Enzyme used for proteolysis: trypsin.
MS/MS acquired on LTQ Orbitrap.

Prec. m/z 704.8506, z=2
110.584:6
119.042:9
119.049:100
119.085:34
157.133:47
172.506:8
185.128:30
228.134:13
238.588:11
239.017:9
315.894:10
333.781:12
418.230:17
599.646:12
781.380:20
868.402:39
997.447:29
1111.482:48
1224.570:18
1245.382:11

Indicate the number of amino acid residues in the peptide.
Residues: 13.

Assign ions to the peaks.
y4 at 418.230, y7 at 781.380, y8 at 868.402, y9 at 997.447, y10 at 1111.482, y11 at 1224.570, b2 at 185.128, a2 at 157.133, internal-LN at 228.134

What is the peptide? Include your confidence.
AILNESSEFVGDK
Match confidence: 99%

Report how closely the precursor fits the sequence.
Referenced to the computed m/z of 704.8514, the error is -1.1 ppm.